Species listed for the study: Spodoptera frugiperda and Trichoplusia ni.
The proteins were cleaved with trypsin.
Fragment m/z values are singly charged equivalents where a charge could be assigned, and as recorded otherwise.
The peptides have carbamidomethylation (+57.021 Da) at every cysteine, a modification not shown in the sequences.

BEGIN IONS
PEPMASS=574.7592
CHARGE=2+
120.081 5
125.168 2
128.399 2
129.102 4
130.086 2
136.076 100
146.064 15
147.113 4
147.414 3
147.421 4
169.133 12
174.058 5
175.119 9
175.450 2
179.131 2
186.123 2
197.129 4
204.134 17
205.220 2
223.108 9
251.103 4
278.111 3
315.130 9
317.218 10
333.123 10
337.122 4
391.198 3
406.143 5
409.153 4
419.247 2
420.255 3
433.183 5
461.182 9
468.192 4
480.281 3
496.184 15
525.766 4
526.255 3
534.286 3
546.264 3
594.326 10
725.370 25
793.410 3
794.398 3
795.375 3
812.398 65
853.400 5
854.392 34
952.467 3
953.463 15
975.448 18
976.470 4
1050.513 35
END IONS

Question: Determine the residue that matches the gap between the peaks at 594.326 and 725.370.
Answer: A residue mass of 131.040, that of methionine (M), matches the observed gap of 131.044.

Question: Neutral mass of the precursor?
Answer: Using (m/z − 1.00728) × 2, the mass is 1147.504 Da.

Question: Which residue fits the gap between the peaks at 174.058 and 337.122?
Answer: Taking the difference yields 163.064, in agreement with tyrosine (Y), residue mass 163.063.

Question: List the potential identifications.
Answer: [Acetyl]-MYSMNYIGK
Reliability: high

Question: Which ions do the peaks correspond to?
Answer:
| m/z | ion |
|---|---|
| 129.102 | y1-H2O |
| 130.086 | y1-NH3 |
| 136.076 | imm(Y) |
| 146.064 | a1 |
| 147.113 | y1 |
| 174.058 | b1 |
| 186.123 | y2-H2O |
| 204.134 | y2 |
| 223.108 | internal YS-CO |
| 251.103 | internal YS |
| 278.111 | internal NY |
| 317.218 | y3 |
| 333.123 | internal SMN |
| 337.122 | b2 |
| 391.198 | internal NYI |
| 406.143 | b3-H2O |
| 409.153 | internal MNY |
| 480.281 | y4 |
| 496.184 | internal YSMN |
| 594.326 | y5 |
| 725.370 | y6 |
| 795.375 | y7-NH3 |
| 812.398 | y7 |

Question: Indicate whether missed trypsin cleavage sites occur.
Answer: Missed cleavages: none.

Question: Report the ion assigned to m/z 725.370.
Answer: Identity of m/z 725.370: y6 - the last 6 residues (MNYIGK), charge 1+.

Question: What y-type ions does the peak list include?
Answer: y1, y2, y3, y4, y5, y6 and y7.

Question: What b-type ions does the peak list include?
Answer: b1 and b2.